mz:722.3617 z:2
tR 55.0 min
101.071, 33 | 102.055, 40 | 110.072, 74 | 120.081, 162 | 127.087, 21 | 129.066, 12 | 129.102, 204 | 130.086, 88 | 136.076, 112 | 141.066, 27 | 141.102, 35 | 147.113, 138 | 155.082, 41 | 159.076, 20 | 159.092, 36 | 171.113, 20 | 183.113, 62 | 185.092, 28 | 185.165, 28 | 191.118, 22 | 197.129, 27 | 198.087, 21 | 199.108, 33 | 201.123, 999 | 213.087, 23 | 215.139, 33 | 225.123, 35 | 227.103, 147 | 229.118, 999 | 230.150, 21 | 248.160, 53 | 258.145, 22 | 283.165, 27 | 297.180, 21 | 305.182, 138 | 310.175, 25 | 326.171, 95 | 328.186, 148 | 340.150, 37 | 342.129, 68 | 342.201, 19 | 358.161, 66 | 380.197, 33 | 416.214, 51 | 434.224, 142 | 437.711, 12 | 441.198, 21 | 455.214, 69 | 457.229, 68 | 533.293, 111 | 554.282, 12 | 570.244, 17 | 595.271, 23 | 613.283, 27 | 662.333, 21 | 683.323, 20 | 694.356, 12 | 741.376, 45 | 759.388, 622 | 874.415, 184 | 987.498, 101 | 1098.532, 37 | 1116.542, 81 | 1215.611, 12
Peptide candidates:
* DLVELDPEVEGTK | 99%
Modified residues: none
Calculated mass: 1442.7141 Da
Intensity explained: 85%
Bonds covered: 11 of 12
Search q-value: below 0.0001
Source protein: Golgi phosphoprotein 3-like (Golph3l, Q8R088)
Location: 256-268
Order not fixed by the main ion series: D1-L2
Fragment matches:
102.055  immonium E
129.102  y1-H2O
130.086  y1-NH3
141.066  int. GT-H2O
147.113  y1
159.076  int. GT
185.092  int. DP-CO
199.108  int. PE-CO
201.123  a2
213.087  int. DP
227.103  int. PE
229.118  b2
230.150  y2-H2O
248.160  y2
305.182  y3
310.175  b3-H2O
326.171  int. LDP
328.186  b3
340.150  int. ELD-H2O
342.129  int. DPE
342.201  int. LVE
358.161  int. ELD
380.197  y7 2+
416.214  y4-H2O
434.224  y4
437.711  y8 2+
441.198  int. DPEV
455.214  int. ELDP
457.229  b4
533.293  y5
613.283  int. PEVEGT
662.333  y6
741.376  y7-H2O
759.388  y7
874.415  y8
987.498  y9
1098.532  y10-H2O
1116.542  y10
1215.611  y11

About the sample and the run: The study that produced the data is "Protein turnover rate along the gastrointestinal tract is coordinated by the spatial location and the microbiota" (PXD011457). The biological material was derived from Mus musculus. Experimental condition: fraction: SAX fraction pH 3. The digest was prepared with trypsin. Acquired with HCD fragmentation.